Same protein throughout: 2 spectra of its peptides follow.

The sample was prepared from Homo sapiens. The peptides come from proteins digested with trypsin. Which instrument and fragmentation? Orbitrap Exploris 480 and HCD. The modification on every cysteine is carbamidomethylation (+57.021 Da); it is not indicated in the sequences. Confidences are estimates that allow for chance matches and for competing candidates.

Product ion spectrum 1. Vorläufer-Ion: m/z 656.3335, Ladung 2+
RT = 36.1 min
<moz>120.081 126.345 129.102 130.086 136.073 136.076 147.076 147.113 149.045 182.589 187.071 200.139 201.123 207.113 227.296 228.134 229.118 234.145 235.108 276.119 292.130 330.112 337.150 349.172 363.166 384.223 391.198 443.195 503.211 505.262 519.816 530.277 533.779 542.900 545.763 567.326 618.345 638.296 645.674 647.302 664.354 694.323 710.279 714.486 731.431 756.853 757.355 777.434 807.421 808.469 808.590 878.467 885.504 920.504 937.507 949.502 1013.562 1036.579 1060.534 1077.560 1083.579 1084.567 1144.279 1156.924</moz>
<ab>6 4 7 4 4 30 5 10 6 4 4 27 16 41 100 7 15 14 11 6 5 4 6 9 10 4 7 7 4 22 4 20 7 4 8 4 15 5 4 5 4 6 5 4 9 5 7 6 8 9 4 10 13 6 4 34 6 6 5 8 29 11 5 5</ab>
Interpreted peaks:
| m/z | ion |
|---|---|
| 207.113 | a2 |
| 949.502 | y9 |
| 136.076 | Imm-Y |
| 505.262 | y5 |
| 530.277 | y10-H2O²⁺ |
| 618.345 | y6 |
| 234.145 | y2 |
| 885.504 | y9-CH4SO |
| 235.108 | b2 |
| 878.467 | y8 |
| 363.166 | b3 |
| 147.113 | y1 |
| 349.172 | y3 |
| 731.431 | y7 |
| 1077.560 | y10 |
| 129.102 | y1-H2O |
| 1013.562 | y10-CH4SO |
| 694.323 | b6 |
| 130.086 | y1-NH3 |
Sequence: AYQAM[Oxidation]ILGVDSK
Probability correct: 0.99
Could also be: none

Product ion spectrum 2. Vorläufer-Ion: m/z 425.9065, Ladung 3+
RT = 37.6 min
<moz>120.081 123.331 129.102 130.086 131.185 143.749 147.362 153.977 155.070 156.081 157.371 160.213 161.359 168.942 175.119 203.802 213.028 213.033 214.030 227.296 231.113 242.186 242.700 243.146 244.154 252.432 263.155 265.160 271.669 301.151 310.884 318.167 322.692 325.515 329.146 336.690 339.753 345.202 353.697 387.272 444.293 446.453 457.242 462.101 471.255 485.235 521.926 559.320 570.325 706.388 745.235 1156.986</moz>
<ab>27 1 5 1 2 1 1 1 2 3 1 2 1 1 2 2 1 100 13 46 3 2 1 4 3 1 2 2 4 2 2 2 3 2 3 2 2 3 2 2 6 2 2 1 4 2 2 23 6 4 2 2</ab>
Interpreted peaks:
| m/z | ion |
|---|---|
| 120.081 | Imm-F |
| 559.320 | y5 |
| 444.293 | y4 |
| 570.325 | b5 |
| 706.388 | y6 |
| 471.255 | b4 |
| 329.146 | internal-DNV |
| 353.697 | y6²⁺ |
| 457.242 | internal-KDNV |
| 175.119 | y1 |
| 242.186 | b2 |
| 387.272 | y3 |
Sequence: LKDNVFDGLVR
Probability correct: 0.99
Could also be: none

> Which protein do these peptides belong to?
Apolipoprotein B-100 (APOB, P04114).